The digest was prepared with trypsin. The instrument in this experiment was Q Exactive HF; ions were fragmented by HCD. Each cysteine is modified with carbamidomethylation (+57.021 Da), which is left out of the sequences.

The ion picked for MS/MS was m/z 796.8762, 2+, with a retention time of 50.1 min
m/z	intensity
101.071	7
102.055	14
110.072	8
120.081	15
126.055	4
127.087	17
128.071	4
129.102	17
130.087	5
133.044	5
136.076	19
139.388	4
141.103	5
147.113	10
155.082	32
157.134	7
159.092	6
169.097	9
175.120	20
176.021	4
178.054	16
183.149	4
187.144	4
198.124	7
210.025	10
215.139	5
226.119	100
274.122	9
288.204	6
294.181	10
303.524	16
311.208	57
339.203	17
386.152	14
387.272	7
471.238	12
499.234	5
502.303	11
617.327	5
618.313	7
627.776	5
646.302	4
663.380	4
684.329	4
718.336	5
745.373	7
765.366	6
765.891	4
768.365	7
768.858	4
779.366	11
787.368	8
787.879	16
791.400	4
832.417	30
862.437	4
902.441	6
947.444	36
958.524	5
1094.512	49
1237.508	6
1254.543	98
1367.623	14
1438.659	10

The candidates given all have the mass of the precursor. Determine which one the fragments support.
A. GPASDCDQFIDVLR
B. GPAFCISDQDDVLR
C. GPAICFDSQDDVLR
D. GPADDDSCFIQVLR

The answer is C, GPAICFDSQDDVLR. b and y ions that find a matching peak: 10 for A, 14 for B, 18 for C and 9 for D.

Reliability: confident
Peak annotations: 101.071 imm Q, 120.081 imm F, 127.087 a2, 133.044 imm C(cam), 141.103 PA-CO internal, 155.082 b2, 169.097 PA internal, 175.120 y1, 198.124 a3, 226.119 b3, 274.122 IC internal, 288.204 y2, 311.208 a4, 339.203 b4, 387.272 y3, 471.238 a5, 499.234 b5, 502.303 y4, 617.327 y5, 627.776 y10++, 646.302 b6, 768.365 y13++, 832.417 y7, 947.444 y8, 1094.512 y9, 1237.508 y10-NH3, 1254.543 y10, 1367.623 y11, 1438.659 y12